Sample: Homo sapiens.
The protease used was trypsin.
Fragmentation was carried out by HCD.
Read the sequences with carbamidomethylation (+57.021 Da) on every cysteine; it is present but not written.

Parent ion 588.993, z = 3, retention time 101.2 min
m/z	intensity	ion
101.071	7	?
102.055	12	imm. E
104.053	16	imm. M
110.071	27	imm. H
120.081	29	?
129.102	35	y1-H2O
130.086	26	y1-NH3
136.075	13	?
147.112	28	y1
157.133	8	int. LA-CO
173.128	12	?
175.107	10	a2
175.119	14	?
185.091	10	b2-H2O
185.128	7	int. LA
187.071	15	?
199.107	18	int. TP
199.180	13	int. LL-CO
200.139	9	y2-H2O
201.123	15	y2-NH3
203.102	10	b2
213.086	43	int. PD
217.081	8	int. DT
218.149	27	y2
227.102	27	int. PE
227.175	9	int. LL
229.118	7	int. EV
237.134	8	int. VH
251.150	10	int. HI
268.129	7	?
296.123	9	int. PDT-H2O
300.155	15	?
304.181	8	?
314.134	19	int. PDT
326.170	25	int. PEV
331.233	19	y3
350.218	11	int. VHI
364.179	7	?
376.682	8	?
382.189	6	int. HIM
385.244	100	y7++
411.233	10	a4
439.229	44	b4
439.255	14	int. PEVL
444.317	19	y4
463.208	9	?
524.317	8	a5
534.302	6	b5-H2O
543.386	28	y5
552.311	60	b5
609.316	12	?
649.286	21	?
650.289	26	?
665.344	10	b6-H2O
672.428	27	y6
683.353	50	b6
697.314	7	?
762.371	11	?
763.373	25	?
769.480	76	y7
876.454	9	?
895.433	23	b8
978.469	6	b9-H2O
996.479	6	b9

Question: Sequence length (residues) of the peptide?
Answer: The peptide has 16 residues.

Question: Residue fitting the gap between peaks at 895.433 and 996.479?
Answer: With a residue mass of 101.048, threonine (T) matches the gap of 101.046.

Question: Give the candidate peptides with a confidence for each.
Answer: TTVHIMPDTPEVLLAK [99%]

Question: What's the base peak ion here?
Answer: What appears at m/z 385.244 is y7++, namely the last 7 residues (PEVLLAK), charge 2+.

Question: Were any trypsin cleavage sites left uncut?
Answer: It has none.

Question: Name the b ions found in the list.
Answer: b2, b4, b5, b6, b8 and b9.